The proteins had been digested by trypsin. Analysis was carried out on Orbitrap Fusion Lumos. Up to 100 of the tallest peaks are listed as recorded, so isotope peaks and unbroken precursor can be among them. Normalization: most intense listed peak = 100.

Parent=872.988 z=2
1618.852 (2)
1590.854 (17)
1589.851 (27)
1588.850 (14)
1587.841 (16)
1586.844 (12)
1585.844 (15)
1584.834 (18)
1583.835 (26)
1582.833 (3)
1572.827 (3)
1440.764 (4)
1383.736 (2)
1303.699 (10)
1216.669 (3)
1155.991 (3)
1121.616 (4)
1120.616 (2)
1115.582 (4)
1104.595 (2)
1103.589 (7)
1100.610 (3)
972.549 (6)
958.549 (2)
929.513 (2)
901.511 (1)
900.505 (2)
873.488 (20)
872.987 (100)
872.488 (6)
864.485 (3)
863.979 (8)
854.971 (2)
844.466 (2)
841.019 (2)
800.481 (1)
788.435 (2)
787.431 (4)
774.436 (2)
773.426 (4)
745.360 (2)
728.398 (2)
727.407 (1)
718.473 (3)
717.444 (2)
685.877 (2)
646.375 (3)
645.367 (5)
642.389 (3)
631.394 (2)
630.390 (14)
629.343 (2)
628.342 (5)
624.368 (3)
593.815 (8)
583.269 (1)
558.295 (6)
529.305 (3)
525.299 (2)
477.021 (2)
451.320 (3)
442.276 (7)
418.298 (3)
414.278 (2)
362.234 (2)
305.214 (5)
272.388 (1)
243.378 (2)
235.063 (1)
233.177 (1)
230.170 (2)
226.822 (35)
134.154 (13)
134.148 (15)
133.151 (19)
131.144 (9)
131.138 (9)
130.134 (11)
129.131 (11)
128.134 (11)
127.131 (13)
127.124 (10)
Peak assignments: 630.390 (y6); 972.549 (y10); 1103.589 (y11 +M); 1216.669 (y12 +L); 1303.699 (y13 +S); 442.276 (b1 +[TMTpro]-H); 529.305 (b2 +S); 642.389 (b3 +L); 773.426 (b4 +M); 929.513 (b6 +GV); 1115.582 (b8 +AD); 558.295 (b8 2+); 593.815 (b9 2+ +A); 685.877 (b11 2+ +LA); 727.407 (y7-H2O); 728.398 (y7-NH3); 624.368 (b3-H2O); 414.278 (a1); 863.979 (parent-H2O 2+); 872.987 (parent 2+); 305.214 (intact tag); 127.124 (reporter ion); 127.131 (reporter ion); 128.134 (reporter ion); 129.131 (reporter ion); 130.134 (reporter ion); 131.138 (reporter ion); 131.144 (reporter ion); 133.151 (reporter ion); 134.148 (reporter ion); 134.154 (reporter ion); 631.394 (y6 isotope); 774.436 (b4 isotope); 864.485 (parent-H2O 2+ isotope); 873.488 (parent 2+ isotope); 1104.595 (y11 isotope)
Sequences that fit:
- [TMTpro]-HSLMGVADALAISR (confidence 0.99)
Monoisotopic mass: 1743.9626 Da | Matched intensity: 56% | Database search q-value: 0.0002 | Measured neutral mass: 1743.961 Da
Likely co-fragmented peptide: [TMTpro]-GYVYIAQPPLYR (2+), giving 525.299 (b2); 645.367 (y5); 787.431 (b4); 844.466 (y7); 1120.616 (y9)